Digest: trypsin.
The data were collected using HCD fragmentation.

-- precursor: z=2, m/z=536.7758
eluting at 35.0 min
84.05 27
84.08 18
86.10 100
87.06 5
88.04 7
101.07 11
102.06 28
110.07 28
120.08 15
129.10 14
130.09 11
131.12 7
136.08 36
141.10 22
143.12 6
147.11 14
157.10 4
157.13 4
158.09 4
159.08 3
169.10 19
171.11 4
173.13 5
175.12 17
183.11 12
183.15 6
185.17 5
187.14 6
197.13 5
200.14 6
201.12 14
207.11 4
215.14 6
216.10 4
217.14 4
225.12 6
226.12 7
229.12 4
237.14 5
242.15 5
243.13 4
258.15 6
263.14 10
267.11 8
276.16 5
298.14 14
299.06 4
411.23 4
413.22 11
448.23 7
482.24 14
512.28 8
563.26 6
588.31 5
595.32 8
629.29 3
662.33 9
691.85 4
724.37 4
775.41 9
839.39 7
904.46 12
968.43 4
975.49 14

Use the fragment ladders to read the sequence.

Precursor m/z 536.7758 at 2+ works out to 1071.537 Da neutral mass.

Reading the y ions from the C-terminus, with water plus a proton (19.018) as the start:
y1 175.12: +156.10 = R
y3 448.23: +273.11 = possibly C(+57.02) + L/I, or S + W (order not shown)
y4 563.26: +115.03 = D
y5 662.33: +99.07 = V
y6 775.41: +113.08 = L/I
y7 904.46: +129.05 = E
y8 975.49: +71.03 = A
Subtract the last y ion from the whole peptide (MH+): 97.05 = P

b series, N-terminal end first, starting from the mass of a proton (1.007):
b2 169.10: +168.09 = possibly A + P (order not shown)
b3 298.14: +129.04 = E
b4 411.23: +113.09 = L/I

Sequence with mass gaps: PAELVD[gap 273.11]R. Leu and Ile weigh the same, so both are written L.

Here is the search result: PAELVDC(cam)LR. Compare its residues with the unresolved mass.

C(cam)L accounts for the 273.11 gap (calc. 273.115).
Peptide mass: 1071.538 Da (calculated).

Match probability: 99%
Fragment annotation: [(84.05, "immonium E-H2O"), (86.10, "immonium L/I"), (88.04, "immonium D"), (102.06, "immonium E"), (141.10, "a2"), (158.09, "y1-NH3"), (169.10, "b2"), (175.12, "y1"), (298.14, "b3"), (411.23, "b4"), (448.23, "y3"), (563.26, "y4"), (662.33, "y5"), (775.41, "y6"), (904.46, "y7"), (975.49, "y8")]